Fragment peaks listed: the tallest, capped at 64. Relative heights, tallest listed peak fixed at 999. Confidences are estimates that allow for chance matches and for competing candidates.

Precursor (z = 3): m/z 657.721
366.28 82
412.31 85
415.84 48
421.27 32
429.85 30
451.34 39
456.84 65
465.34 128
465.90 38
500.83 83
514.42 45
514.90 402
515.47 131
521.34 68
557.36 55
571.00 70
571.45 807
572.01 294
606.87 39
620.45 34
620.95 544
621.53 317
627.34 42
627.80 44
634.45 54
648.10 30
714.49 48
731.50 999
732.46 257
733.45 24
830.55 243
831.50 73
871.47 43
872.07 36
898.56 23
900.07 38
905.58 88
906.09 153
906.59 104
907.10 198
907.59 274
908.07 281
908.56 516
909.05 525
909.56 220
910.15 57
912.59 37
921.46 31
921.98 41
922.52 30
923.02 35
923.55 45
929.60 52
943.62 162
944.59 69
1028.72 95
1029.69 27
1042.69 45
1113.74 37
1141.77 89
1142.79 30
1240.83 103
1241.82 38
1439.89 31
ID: [TMTpro]-ARPASAAVLVPLC[Carbamidomethyl]SVR
Match confidence: 0.99
Other possibilities: none close
PTMs: a TMTpro tag on the N-terminus and carbamidomethylation on C13 | Molecular formula: C80[13C]7H152N24[15N]2O23S | Explained intensity: 53% | Cleavages seen: 8 of 15 | Organism: Homo sapiens | Stretches of unproven order: A1-R2, P3-A6, C13-R16
Ion assignments: 521.34 y4, 634.45 y5 +L, 731.50 y6 +P, 366.28 y6^2+, 830.55 y7 +V, 415.84 y7^2+, 943.62 y8 +L, 1042.69 y9 +V, 1113.74 y10 +A, 557.36 y10^2+, 1439.89 y14, 429.85 b6^2+, 929.60 b7 +A, 465.34 b7^2+, 1028.72 b8 +V, 514.90 b8^2+, 1141.77 b9 +L, 571.45 b9^2+, 1240.83 b10 +V, 620.95 b10^2+, 714.49 y6-NH3, 514.42 b2-H2O, 912.59 b7-NH3, 732.46 y6 iso1, 831.50 y7 iso1, 944.59 y8 iso1, 1029.69 b8 iso1, 1142.79 b9 iso1, 1241.82 b10 iso1

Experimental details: The sample originates from Homo sapiens. Experimental condition: strain: Ramos; material: cells; extract: streptavidin enrichment of probe-labelled proteins (protein-directed ABPP); method: TMT multiplex, MS3, Orbitrap; multiplexed conditions: DMSO or competitors FWG-1A, FWG-1B, FWG-2A, FWG-2B (50 µM, 3 h) followed by alkyne probes FWG-3A, FWG-3B, FWG-4A, FWG-4B (10 µM, 1 h); fraction: 02. Protein cleavage by trypsin. Fragmentation by CID. Fragments were measured at unit resolution, so match them within 0.5 m/z.